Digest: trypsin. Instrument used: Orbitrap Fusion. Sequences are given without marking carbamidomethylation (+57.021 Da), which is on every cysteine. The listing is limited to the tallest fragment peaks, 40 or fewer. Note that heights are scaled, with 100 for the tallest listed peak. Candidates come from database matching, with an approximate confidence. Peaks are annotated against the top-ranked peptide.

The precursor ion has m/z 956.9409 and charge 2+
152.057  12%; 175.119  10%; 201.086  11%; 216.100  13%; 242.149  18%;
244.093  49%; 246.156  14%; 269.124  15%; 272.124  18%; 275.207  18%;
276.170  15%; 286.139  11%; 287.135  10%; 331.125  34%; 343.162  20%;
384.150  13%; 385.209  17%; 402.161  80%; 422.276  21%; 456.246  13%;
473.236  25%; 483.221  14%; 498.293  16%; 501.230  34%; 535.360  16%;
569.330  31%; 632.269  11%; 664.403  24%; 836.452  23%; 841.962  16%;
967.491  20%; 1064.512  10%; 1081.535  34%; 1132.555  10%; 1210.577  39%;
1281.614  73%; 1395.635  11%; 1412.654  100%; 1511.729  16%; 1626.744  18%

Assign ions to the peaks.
{"y2": 275.207, "y3": 422.276, "y4": 535.360, "y5": 664.403, "y7": 836.452, "y8": 967.491, "y9": 1081.535, "y10": 1210.577, "y11": 1281.614, "y12": 1412.654, "y13": 1511.729, "y14": 1626.744, "b3": 287.135, "b4": 402.161, "b5": 501.230, "b6": 632.269, "y9-NH3": 1064.512, "y12-NH3": 1395.635, "b3-H2O": 269.124, "b4-H2O": 384.150, "b5-H2O": 483.221, "a5": 473.236, "int(AE)": 201.086, "int(SQ)": 216.100, "int(QD)": 244.093, "int(FK)": 276.170, "int(SQD)": 331.125, "int(QDV)": 343.162}

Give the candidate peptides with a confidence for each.
ASQDVMAENMGDELFKK
ID confidence: firm

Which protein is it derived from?
Bacterial extracellular solute-binding protein, family 7 (SPO2573, Q5LQB9, Ruegeria pomeroyi), residues 313 to 329.

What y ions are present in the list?
y2, y3, y4, y5, y7, y8, y9, y10, y11, y12, y13 and y14.

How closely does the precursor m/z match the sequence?
With a calculated m/z of 956.9426, the error comes to -1.8 ppm.

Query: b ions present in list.
b3, b4, b5 and b6.